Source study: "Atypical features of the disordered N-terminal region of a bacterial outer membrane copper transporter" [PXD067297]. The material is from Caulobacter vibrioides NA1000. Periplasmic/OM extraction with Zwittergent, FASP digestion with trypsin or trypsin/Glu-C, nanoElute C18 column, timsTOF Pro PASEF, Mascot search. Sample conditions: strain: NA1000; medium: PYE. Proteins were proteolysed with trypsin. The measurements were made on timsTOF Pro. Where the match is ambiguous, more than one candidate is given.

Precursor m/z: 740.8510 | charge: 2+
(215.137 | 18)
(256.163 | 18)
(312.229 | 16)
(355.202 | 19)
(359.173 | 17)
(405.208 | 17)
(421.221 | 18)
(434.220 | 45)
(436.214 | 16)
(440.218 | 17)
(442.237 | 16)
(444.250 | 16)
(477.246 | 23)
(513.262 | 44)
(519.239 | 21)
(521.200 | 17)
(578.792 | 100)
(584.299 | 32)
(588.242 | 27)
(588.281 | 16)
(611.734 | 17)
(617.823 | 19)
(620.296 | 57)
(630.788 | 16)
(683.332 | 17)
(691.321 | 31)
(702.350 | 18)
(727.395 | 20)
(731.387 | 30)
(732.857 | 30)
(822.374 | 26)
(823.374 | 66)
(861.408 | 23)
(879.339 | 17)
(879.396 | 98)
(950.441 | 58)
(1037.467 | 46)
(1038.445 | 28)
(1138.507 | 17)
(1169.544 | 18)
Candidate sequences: {"ALASTSAGMAWAMGR": 0.99}
PTMs: none | Precursor error: -5.9 ppm | Backbone bonds with an ion: 9 of 14 | From protein: PEP phosphonomutase related enzyme (CCNA_01980, A0A0H3CAU0) | Position in protein: 42-56 | Measured neutral mass: 1479.687 Da
Interpreted peaks:
- 256.163: b3
- 434.220: y4
- 444.250: b5
- 513.262: b6-H2O
- 519.239: y10++
- 584.299: b7-H2O
- 620.296: y5
- 691.321: y6
- 822.374: y7
- 861.408: b10
- 879.396: y8
- 950.441: y9
- 1037.467: y10
- 1138.507: y11